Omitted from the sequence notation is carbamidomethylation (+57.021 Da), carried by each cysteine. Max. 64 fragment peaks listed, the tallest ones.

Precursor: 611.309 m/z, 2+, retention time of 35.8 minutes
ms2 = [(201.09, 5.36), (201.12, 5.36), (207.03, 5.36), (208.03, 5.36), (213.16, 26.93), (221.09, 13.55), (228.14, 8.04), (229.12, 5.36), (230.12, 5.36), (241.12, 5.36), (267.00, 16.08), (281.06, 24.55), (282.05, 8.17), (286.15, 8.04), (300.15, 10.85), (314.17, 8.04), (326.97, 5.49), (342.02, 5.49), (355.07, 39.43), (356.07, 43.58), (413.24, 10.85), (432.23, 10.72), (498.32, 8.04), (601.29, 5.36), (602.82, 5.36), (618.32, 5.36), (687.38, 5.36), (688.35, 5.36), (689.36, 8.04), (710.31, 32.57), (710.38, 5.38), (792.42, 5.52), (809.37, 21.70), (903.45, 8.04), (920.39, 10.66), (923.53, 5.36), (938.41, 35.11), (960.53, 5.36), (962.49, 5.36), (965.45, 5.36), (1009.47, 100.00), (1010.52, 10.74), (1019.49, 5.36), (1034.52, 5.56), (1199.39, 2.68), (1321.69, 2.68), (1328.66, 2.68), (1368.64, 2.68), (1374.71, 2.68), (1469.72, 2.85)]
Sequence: VIAEVYDQER
Reliability: very likely, 90%
Could also be: nothing close
Monoisotopic mass: 1220.6037 Da
Share of listed intensity explained: 41%
Precursor neutral mass: 1220.603 Da
Order not fixed by the main ion series: V1-I2, Y6-R10
What each peak is: 213.16 = b2; 286.15 = y2-18; 413.24 = b4; 710.31 = y5; 809.37 = y6; 920.39 = y7-18; 938.41 = y7; 1009.47 = y8

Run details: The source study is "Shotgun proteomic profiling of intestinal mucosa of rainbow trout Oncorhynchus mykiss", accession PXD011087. Species: Oncorhynchus mykiss. Recorded for this sample: material: posterior intestinal mucosa; treatment: Yersinia ruckeri biotype 2 (A7959-11) bath exposure; time: 3 days post exposure; extract: FASP tryptic digest. Proteins were digested with trypsin. Mass spectrometer used: TripleTOF 5600.